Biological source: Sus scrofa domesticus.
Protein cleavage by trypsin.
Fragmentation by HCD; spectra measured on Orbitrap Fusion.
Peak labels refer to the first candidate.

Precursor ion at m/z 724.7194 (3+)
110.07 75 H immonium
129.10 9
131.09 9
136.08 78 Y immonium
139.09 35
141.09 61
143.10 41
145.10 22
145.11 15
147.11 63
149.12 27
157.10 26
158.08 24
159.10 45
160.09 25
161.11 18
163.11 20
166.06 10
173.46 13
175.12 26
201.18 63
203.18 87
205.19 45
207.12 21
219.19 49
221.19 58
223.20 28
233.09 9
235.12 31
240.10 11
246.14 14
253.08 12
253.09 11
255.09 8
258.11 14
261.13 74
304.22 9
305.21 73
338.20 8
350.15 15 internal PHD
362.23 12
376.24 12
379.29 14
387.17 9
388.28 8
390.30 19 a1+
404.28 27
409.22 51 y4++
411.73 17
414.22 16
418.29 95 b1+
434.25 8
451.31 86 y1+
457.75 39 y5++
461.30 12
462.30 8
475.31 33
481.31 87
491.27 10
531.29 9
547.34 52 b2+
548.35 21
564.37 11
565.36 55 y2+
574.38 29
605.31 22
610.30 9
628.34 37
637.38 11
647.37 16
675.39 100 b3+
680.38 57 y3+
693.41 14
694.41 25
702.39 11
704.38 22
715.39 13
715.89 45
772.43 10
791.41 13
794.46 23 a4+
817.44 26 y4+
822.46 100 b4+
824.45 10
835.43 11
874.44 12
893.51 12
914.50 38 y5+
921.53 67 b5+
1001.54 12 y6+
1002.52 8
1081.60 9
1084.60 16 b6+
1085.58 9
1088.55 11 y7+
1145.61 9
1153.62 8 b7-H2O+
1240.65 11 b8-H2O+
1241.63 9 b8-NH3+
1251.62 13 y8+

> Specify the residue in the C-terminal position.
K, that is, lysine.

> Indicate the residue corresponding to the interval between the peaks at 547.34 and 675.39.
Subtraction gives 128.05, which matches the residue mass of glutamine (Q) (128.06).

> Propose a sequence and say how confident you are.
[+304.2054]-IEQFVYSSPHDNK[+304.2054]
Confidence: 0.99
Also possible: n/a

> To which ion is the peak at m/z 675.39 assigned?
The ion at m/z 675.39 is b3+, corresponding to the first 3 residues (IEQ), charge 1+.

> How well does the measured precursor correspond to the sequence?
That is an error of -5.0 ppm, since the calculated m/z is 724.7230.

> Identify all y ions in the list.
y1, y2, y3, y4, y5, y6, y7 and y8.

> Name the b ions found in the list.
b1, b2, b3, b4, b5 and b6.